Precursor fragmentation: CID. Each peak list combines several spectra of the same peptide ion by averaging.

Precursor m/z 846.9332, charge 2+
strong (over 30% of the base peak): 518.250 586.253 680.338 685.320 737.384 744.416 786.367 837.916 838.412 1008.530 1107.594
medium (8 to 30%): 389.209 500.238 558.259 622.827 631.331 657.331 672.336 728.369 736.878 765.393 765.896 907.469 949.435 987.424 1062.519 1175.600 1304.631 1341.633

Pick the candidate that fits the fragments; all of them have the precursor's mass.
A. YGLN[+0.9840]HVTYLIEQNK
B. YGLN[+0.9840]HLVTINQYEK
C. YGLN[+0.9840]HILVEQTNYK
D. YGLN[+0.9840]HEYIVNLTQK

A = YGLN[+0.9840]HVTYLIEQNK. Matched ions (b and y): 18 for A, 6 for B, 6 for C and 6 for D.

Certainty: very strong
Peaks accounted for:
- y3, 389.209
- y4, 518.250
- y5, 631.331
- y6, 744.416
- y7, 907.469
- y8, 1008.530
- y9, 1107.594
- y10++, 622.827
- y11++, 680.338
- y12++, 736.878
- y13++, 765.393
- b5, 586.253
- b6, 685.320
- b7, 786.367
- b8, 949.435
- b9, 1062.519
- b10, 1175.600
- b11, 1304.631
- y4-H2O, 500.238
- y12-NH3++, 728.369
- a5, 558.259
- a6, 657.331
- precursor-H2O++, 837.916
- precursor-NH3++, 838.412
- y13++ M+1, 765.896